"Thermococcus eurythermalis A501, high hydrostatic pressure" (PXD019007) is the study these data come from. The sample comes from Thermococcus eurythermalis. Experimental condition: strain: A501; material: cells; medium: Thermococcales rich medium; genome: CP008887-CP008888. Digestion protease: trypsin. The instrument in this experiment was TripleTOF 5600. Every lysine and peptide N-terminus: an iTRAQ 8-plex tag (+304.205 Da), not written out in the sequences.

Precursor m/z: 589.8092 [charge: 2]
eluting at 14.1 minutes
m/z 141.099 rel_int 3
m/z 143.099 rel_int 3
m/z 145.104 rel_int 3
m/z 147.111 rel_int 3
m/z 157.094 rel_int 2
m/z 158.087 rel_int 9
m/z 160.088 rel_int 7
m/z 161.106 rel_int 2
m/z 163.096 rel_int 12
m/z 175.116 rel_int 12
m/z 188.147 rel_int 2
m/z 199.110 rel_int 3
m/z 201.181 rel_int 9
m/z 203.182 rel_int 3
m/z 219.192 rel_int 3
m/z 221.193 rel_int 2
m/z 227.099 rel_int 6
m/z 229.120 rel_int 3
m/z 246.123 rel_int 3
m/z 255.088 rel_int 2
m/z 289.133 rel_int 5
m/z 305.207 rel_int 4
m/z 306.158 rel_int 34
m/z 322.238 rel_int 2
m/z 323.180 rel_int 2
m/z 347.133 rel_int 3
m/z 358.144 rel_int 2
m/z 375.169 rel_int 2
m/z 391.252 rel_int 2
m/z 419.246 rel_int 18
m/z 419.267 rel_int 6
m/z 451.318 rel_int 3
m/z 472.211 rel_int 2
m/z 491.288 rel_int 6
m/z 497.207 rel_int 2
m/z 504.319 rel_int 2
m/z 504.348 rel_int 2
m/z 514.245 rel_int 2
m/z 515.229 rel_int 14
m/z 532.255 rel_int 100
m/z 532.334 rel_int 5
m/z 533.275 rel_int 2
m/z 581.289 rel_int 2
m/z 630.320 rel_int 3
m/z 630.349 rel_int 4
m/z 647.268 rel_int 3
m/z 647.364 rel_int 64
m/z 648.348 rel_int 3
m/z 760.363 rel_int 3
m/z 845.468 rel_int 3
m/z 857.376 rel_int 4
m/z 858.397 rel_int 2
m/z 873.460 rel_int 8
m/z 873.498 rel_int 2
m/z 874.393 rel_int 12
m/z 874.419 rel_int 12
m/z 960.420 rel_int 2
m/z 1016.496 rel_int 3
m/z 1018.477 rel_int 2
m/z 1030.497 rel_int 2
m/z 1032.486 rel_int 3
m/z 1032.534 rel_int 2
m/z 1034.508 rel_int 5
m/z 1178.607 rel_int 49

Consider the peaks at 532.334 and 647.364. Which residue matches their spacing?
Between the peaks lies a gap of 115.030, matching aspartate (D), for which the residue mass is 115.027.

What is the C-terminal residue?
R, that is, arginine.

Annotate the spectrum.
175.116 = y1, 289.133 = y2-17, 306.158 = y2, 358.144 = internal PEM, 504.348 = a2, 514.245 = y4-18, 515.229 = y4-17, 532.255 = y4, 532.334 = b2, 581.289 = precursor-17^2+, 647.364 = b3, 760.363 = y6, 845.468 = a5, 873.460 = b5, 1178.607 = precursor

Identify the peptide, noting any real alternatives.
NLDPEMR - confident, 99%

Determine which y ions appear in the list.
y1, y2, y4 and y6.

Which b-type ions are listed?
b2, b3 and b5.